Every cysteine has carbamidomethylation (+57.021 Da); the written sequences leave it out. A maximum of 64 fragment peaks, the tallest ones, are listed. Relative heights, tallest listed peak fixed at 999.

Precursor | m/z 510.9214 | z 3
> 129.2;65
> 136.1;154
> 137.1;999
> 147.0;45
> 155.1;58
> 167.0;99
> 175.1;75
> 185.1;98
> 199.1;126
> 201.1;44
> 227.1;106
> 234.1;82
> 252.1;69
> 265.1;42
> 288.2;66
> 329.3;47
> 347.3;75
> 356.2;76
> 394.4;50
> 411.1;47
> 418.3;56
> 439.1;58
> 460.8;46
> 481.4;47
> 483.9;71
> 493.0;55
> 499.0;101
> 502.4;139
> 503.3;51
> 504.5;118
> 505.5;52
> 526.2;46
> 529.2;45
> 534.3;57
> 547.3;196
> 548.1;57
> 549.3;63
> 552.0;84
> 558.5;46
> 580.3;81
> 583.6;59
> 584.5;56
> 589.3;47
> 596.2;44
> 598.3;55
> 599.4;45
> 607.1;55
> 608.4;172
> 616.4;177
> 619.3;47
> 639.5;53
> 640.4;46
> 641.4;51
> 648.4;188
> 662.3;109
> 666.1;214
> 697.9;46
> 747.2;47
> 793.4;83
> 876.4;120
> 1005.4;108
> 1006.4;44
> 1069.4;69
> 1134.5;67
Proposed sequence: VK(+8)PEEM(ox)MDER(+10)PK(+8) (high); else VK(+8)PEEMM(ox)DER(+10)PK(+8) (very low)
The site of the modification is ambiguous.
PTMs: a heavy SILAC label on K2, oxidation on M6, a heavy SILAC label on R10 and a heavy SILAC label on K12; Monoisotopic mass: 1529.7428 Da; Error: -0.3 ppm; Explained intensity: 35%; Source protein: Apoptotic chromatin condensation inducer in the nucleus (ACIN1, Q9UKV3); Position in protein: 314-325; Taxon: Homo sapiens
Peak identities (best match):
155.1	y(1)
252.1	y(2)
418.3	y(3)
547.3	y(4)
662.3	y(5)
793.4	y(6)
1069.4	y(8)
648.4	y(10)^2
167.0	b(3)^2
137.1	y(1)-18
234.1	y(2)-18
529.2	y(4)-18

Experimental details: Source species: Homo sapiens. What were the spectra measured on? Orbitrap Fusion. Fragment masses are of low resolution, good to about 0.5 m/z.